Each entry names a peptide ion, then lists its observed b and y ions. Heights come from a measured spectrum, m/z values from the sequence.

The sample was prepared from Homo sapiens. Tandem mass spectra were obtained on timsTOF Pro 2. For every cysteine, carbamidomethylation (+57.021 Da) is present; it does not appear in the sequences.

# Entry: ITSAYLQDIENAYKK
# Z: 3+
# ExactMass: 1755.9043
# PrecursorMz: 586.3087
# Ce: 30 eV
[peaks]
1384.711,0.32 "y11"
1221.647,0.11 "y10"
1108.563,1.00 "y9"
980.505,0.36 "y8"
865.478,0.26 "y7"
822.417,0.43 "y14++"
771.894,0.41 "y13++"
752.394,0.39 "y6"
649.356,0.26 "b6"
623.351,0.13 "y5"
611.327,0.27 "y10++"
554.785,0.11 "y9++"
509.308,0.28 "y4"
438.271,0.26 "y3"
275.208,0.23 "y2"
215.139,0.28 "b2"

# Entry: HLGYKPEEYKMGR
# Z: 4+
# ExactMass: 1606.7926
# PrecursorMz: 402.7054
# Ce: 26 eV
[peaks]
912.424,0.63 "y7"
783.382,0.27 "y6"
654.339,0.43 "y5"
505.242,0.30 "y8++"
491.276,0.28 "y4"
471.235,0.12 "b4"
456.716,1.00 "y7++"
363.181,0.27 "y3"
308.172,0.10 "b3"
251.150,0.37 "b2"
232.140,0.22 "y2"

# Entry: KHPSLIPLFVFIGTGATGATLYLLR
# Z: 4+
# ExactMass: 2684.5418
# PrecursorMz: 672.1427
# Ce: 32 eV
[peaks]
1293.716,0.22 "y13"
1279.756,0.45 "b11"
1236.695,0.24 "y12"
1135.647,0.62 "y11"
1033.619,0.27 "b9"
1007.588,0.34 "y9"
1005.575,0.27 "y19++"
906.541,0.21 "y8"
886.551,0.29 "b8"
849.519,0.28 "y7"
778.482,0.12 "y6"
773.467,0.24 "b7"
725.434,0.40 "b13++"
703.904,0.45 "y14++"
696.924,0.53 "b12++"
677.434,0.65 "y5"
676.414,0.60 "b6"
647.362,0.47 "y13++"
640.382,0.32 "b11++"
566.847,0.39 "b10++"
564.350,0.87 "y4"
563.330,0.55 "b5"
517.313,0.82 "b9++"
504.298,0.28 "y9++"
443.779,0.49 "b8++"
401.287,0.48 "y3"
288.203,1.00 "y2"
266.161,0.73 "b2"